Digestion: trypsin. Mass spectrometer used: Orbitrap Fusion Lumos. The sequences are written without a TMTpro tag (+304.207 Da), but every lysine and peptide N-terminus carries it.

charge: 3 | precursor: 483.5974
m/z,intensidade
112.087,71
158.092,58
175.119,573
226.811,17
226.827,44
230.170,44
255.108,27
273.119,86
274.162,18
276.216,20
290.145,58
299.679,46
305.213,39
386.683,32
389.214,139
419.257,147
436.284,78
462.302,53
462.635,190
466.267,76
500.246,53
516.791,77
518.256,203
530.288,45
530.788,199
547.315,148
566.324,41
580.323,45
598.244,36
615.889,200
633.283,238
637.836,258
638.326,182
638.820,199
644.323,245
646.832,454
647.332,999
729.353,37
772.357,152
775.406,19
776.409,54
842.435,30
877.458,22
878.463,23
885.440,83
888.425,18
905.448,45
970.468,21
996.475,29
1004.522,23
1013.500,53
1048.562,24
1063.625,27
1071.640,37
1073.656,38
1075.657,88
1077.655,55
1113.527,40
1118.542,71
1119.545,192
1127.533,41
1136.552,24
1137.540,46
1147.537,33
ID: NQLRDEVDR - 0.99
Chemical formula: C53[13C]7H102N18[15N]2O21 | Explained intensity: 41% | Bond coverage: 7 of 8 | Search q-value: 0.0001 | Measured neutral mass: 1447.770 Da
Marked peaks: immonium R-NH3 at 112.087; y1-NH3 at 158.092; y1 at 175.119; y2-NH3 at 273.119; y2 at 290.145; tag ion at 305.213; y6-NH3^2 at 386.683; y3 at 389.214; b1 at 419.257; b5^2 at 466.267; y4-H2O at 500.246; y4 at 518.256; b2-NH3 at 530.288; b6^2 at 530.788; b2 at 547.315; b7^2 at 580.323; y5 at 633.283; b8^2 at 637.836; y6-NH3 at 772.357; y7-NH3 at 885.440; y8-NH3 at 1013.500